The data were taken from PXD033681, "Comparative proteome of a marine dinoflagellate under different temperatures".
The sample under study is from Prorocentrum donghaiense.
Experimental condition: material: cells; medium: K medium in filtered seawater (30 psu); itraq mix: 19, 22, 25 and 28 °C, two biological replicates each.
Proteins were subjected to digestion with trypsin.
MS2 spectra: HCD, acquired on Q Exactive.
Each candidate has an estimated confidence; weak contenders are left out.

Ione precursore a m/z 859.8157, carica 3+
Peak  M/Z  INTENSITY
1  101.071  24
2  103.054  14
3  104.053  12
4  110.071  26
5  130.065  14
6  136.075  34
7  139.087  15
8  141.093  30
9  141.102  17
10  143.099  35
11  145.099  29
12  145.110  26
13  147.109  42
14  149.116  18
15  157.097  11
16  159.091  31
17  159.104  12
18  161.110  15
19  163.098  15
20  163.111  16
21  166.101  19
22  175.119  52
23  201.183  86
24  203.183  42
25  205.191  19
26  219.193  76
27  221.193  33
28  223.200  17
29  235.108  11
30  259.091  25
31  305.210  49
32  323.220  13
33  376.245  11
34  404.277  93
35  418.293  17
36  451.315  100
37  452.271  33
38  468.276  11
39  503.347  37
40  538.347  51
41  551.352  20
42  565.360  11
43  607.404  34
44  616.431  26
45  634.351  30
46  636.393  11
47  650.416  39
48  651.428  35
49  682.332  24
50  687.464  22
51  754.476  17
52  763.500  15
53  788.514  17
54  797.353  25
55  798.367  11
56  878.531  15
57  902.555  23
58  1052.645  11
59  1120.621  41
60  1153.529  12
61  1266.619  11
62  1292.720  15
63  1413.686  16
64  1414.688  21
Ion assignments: 451.315 is y1, 538.347 is y2, 651.428 is y3, 404.277 is b1, 503.347 is b2, 616.431 is b3, 687.464 is b4, 788.514 is b5, 902.555 is b7, 1292.720 is b11, 634.351 is y9-18^2, 305.210 is intact tag
Sequence: [iTRAQ8plex]-VVIATGGFGADFTADSLLSK[iTRAQ8plex] - confident, 99%
Modified residues: an iTRAQ 8-plex tag on the N-terminus and an iTRAQ 8-plex tag on K20
Elemental formula: C103[13C]14H189N27[15N]2O35
Intensity explained: 29%
Bonds covered: 10 of 19
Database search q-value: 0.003
Neutral mass: 2576.425 Da
Order not shown by the fragments: F8-D11, F12-L17